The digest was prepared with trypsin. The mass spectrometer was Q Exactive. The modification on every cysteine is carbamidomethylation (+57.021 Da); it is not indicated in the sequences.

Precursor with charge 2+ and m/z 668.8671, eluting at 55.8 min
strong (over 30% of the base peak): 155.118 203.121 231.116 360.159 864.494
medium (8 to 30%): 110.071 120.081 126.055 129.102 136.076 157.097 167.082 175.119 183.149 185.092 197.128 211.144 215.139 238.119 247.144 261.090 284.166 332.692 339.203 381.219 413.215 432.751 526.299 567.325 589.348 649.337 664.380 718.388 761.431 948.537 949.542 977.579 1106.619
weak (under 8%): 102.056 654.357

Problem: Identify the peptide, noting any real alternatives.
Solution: VMEIPIQLHEK, secure, 99%

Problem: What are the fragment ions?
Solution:
* 102.06 = imm. E
* 110.07 = imm. H
* 129.10 = y1-H2O
* 183.15 = int IP-CO
* 203.12 = a2
* 211.14 = int IP
* 231.12 = b2
* 261.09 = int ME
* 339.20 = int PIQ
* 360.16 = b3
* 413.22 = y3
* 432.75 = y7 2+
* 526.30 = y4
* 589.35 = int PIQLH
* 654.36 = y5
* 718.39 = int PIQLHE
* 864.49 = y7
* 977.58 = y8
* 1106.62 = y9